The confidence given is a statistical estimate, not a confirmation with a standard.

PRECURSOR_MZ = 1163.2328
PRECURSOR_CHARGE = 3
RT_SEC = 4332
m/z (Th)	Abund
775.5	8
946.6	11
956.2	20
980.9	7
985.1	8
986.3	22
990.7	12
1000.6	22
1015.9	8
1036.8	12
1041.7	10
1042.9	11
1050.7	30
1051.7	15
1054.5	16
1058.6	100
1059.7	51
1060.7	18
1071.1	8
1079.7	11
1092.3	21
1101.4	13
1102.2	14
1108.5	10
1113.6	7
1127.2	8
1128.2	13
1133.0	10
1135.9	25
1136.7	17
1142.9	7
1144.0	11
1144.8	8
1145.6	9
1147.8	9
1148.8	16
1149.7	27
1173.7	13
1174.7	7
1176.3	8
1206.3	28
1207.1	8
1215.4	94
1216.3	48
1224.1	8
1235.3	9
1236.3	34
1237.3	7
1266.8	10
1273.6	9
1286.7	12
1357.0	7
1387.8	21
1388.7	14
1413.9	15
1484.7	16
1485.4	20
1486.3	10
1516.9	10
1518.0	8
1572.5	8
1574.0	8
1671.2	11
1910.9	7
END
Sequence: YLELPPRPSPESSESDWETLDPSVLEDASLK via the M+1 peak [0.35]
Observed mass: 3486.677 Da (M+1 peak)
Ion assignments: y7 (775.5) | b17++ (986.3) | b18-H2O++ or y10-NH3 (1041.7) | b18++ (1050.7) | y10 (1058.6) | y10 13C (1059.7) | y29+++ (1071.1) | b19++ (1101.4) | b20-H2O++ (1148.8) | y11 (1173.7) | y11 13C (1174.7) | b21-H2O++ (1206.3) | b21++ (1215.4) | y12 (1286.7) | b24++ (1357.0) | y13 or y25++ (1387.8) | y27++ (1484.7) | y14 (1516.9) | y14 13C (1518.0) | b30++ (1671.2)

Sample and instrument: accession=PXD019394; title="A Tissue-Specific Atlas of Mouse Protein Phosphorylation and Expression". The sample under study is from Mus musculus. Sample details: run type: fraction series; material: brain; extract: whole proteome, in-gel tryptic digest; fraction: 6. Cleavage enzyme: trypsin. MS/MS on LTQ Orbitrap, fragmentation by CID. Fragment m/z values are accurate only to about 0.5.